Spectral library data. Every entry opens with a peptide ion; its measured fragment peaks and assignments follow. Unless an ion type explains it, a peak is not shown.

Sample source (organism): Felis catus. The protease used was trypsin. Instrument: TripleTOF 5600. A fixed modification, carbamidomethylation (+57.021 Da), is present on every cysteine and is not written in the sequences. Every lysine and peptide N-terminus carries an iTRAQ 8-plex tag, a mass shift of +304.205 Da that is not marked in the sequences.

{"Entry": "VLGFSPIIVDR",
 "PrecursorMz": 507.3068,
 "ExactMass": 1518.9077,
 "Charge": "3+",
 "Mz": [175.118, 195.112, 273.120, 290.144, 305.212, 372.184, 376.286, 389.215, 404.280, 502.274, 502.302, 517.375, 574.385, 615.392, 712.440, 721.453, 790.477, 799.471],
 "height": [9646, 1844, 3670, 1615, 5919, 1346, 2922, 3663, 9999, 1360, 6796, 2885, 8017, 3386, 4224, 1548, 2038, 1151],
 "ion": ["y(1)", "y(3)²⁺", "y(2)-NH3", "y(2)", "intact tag", "y(3)-NH3", "a(1)", "y(3)", "b(1)", "y(9)²⁺", "y(4)", "b(2)", "b(3)", "y(5)", "y(6)", "b(4)", "b(5)-H2O", "y(7)"]}
Confidence in the match: 99%

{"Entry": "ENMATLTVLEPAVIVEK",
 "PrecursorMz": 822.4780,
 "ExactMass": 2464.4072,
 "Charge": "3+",
 "Mz": [268.164, 305.213, 381.247, 434.247, 451.314, 548.288, 562.339, 580.359, 651.346, 679.334, 679.433, 750.383, 792.521, 833.414, 851.432, 964.514, 1047.538, 1059.677, 1065.541, 1146.592, 1164.612, 1277.718, 1406.726],
 "height": [8534, 1870, 2458, 4834, 9853, 5795, 2605, 7177, 2043, 9477, 5009, 9999, 4167, 5195, 5888, 4289, 4516, 6225, 5580, 2090, 2427, 2054, 2019],
 "ion": ["internal PAV", "intact tag", "internal PAVI", "b(1)", "y(1)", "b(2)", "y(2)-H2O", "y(2)", "a(3)", "b(3)", "y(3)", "b(4)", "y(4)", "b(5)-H2O", "b(5)", "b(6)", "b(7)-H2O", "y(7)", "b(7)", "b(8)-H2O", "b(8)", "b(9)", "b(10)"]}
Confidence in the match: 99%

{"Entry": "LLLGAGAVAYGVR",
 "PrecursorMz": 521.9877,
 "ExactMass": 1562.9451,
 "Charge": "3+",
 "Mz": [112.086, 136.075, 157.098, 158.091, 171.111, 228.135, 292.129, 314.176, 418.292, 494.275, 503.384, 531.378, 548.287, 565.304, 644.466, 664.371, 701.487, 735.415, 792.448, 829.551, 920.506],
 "height": [635, 1599, 698, 1460, 605, 888, 762, 635, 9999, 1593, 1142, 5825, 699, 4218, 781, 831, 2101, 1269, 1974, 1649, 1920],
 "ion": ["imm. R-NH3", "imm. Y", "internal GV", "y(1)-NH3", "internal LG", "internal GAV", "internal AYG", "y(3)-NH3", "b(1)", "y(4)", "a(2)", "b(2)", "y(5)-NH3", "y(5)", "b(3)", "y(6)", "b(4)", "y(7)", "y(8)", "b(6)", "y(10)"]}
Confidence in the match: 99%